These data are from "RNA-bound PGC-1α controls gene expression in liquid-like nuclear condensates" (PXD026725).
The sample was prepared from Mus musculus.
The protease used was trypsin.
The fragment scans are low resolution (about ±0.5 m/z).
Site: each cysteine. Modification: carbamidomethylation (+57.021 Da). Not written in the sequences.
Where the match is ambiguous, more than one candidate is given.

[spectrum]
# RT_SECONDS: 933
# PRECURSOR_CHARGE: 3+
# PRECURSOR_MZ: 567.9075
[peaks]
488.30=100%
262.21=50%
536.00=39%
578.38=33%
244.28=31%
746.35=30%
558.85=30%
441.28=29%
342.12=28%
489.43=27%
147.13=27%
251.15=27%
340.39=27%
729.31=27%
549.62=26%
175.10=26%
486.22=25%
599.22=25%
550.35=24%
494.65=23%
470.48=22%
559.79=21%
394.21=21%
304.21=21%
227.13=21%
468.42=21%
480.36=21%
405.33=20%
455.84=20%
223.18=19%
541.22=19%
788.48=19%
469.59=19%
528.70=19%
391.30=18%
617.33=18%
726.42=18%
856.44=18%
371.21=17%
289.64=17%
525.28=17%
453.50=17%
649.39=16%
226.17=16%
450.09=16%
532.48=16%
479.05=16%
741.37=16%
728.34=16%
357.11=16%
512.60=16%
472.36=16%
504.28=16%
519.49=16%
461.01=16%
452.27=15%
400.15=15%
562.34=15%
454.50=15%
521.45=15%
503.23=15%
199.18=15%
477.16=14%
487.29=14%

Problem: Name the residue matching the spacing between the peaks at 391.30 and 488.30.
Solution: They sit 97.00 apart, and that matches proline (P) (residue mass 97.05).

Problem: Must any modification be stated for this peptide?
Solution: The answer is no.

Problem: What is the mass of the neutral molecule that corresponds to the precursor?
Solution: 1700.701 Da, i.e. (m/z − 1.00728) × 3.

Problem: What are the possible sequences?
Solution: SDHKEETEEEPEDK 0.99

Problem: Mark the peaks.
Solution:
  147.13 y1
  262.21 y2
  391.30 y3
  488.30 y4
  617.33 y5
  746.35 y6
  726.42 b6
  479.05 b8++
  728.34 y6-H2O
  729.31 y6-NH3
  175.10 a2
  489.43 y4 13C

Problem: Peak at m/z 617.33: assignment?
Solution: The peak at m/z 617.33 comes from y5, that is, the last 5 residues (EPEDK), charge 1+.

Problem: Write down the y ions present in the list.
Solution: y1, y2, y3, y4, y5 and y6.

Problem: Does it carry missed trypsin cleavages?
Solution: Missed sites: 1, after K4.